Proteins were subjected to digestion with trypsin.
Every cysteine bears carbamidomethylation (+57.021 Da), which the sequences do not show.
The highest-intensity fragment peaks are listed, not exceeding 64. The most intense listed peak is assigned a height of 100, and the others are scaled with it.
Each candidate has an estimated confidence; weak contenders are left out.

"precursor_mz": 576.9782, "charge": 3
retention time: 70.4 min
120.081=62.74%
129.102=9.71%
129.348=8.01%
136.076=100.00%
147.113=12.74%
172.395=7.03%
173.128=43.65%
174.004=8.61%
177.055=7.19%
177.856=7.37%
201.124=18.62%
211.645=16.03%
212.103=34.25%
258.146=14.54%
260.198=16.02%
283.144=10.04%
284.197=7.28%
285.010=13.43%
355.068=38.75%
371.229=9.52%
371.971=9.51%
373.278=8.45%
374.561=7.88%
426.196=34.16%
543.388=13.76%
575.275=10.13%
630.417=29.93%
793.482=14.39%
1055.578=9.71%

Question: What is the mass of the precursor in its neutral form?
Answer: 1727.913 Da. Working: subtract the proton mass 1.00728 from the m/z, then multiply by 3.

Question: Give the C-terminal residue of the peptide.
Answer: Lysine, written K.

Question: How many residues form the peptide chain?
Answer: The peptide is 15 residues long.

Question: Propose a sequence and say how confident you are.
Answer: SLYPNVDFYSGIILK [very high, 99%]

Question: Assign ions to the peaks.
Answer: 136.076: imm. Y; 120.081: imm. F; 173.128: a2; 212.103: int. PN; 426.196: int. PNVD; 630.417: y6; 201.124: b2; 260.198: y2; 258.146: int. SGI; 793.482: y7; 543.388: y5; 147.113: y1; 575.275: b5; 129.102: y1-H2O; 1055.578: y9; 371.229: int. SGII; 373.278: y3; 284.197: int. GII

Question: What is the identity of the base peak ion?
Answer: The peak at m/z 136.076 is the ion imm. Y, which here means the immonium ion of tyrosine.

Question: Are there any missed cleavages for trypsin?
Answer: Count: 0.

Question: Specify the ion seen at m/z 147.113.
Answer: m/z 147.113 is labelled y1, which refers to the last residue (K), charge 1+.